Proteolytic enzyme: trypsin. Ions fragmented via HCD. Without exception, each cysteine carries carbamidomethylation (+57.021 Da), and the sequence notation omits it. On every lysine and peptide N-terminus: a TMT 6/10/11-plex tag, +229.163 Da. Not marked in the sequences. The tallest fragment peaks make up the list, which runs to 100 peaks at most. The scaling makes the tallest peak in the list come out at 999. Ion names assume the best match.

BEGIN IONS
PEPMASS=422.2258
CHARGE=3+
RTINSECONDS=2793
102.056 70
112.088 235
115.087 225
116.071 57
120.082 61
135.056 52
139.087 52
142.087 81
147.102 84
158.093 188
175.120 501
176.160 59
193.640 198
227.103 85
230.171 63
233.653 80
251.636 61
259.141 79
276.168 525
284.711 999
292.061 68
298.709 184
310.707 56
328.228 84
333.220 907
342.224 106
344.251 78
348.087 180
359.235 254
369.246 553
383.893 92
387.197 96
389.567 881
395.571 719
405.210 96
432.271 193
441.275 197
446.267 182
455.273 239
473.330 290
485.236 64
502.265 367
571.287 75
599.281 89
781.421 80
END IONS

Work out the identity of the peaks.
175.120	y1 +R
276.168	y2 +T
405.210	y3 +E
502.265	y4 +P
251.636	y4^2+
193.640	b1^2+ +R
298.709	b3^2+ +PL
158.093	y1-NH3
259.141	y2-NH3
387.197	y3-H2O
485.236	y4-NH3
571.287	y5-H3PO4
781.421	y7-H3PO4
233.653	b2-NH3^2+
333.220	b4-H3PO4^2+
446.267	b6-H3PO4^2+
389.567	parent-H3PO4^3+
227.103	int(PE)
102.056	immonium E
112.088	immonium R-NH3
230.171	whole tag

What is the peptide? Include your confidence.
RPLS(ph)PETR - almost certain

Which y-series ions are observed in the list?
y1, y2, y3 and y4.

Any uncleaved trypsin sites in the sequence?
No missed cleavages.

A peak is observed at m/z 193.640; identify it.
m/z 193.640 is assigned as b1^2+, that is, the first residue (R), charge 2+.